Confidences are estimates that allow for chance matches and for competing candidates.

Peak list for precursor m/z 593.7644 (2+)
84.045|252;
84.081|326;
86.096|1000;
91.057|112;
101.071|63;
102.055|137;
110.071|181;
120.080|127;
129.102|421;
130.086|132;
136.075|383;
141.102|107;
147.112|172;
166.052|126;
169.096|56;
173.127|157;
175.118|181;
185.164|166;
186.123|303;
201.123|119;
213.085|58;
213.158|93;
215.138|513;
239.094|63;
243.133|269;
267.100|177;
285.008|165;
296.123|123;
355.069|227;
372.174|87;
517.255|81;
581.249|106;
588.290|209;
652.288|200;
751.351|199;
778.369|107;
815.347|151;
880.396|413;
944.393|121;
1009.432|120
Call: LEEYAQM[Oxidation]MR 55% or LEEYAQMM[Oxidation]R 45%
The doubt is over which residue is modified.
Species: Mytilus edulis; Measured neutral mass: 1185.514 Da
Assigned peaks (best match):
  175.118 y1 +R
  581.249 y4 +QM[Oxidation]M
  652.288 y5 +A
  815.347 y6 +Y
  944.393 y7 +E
  243.133 b2 +LE
  372.174 b3 +E
  517.255 y4-CH4SO
  588.290 y5-CH4SO
  751.351 y6-CH4SO
  880.396 y7-CH4SO
  1009.432 y8-CH4SO
  215.138 a2
  84.045 immonium E-H2O
  86.096 immonium L/I
  101.071 immonium Q
  102.055 immonium E
  136.075 immonium Y

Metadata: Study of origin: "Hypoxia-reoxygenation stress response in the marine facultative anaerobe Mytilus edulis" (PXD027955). The sample was prepared from Mytilus edulis. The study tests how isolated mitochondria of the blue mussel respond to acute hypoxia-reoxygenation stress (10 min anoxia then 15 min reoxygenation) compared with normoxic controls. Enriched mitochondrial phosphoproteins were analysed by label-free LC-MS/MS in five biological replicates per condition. Experimental condition: material: digestive gland mitochondria; extract: phosphoprotein enrichment; treatment: hypoxia-reoxygenation (10 min anoxia, 15 min reoxygenation). Digestion: trypsin. Instrument of acquisition: Q Exactive.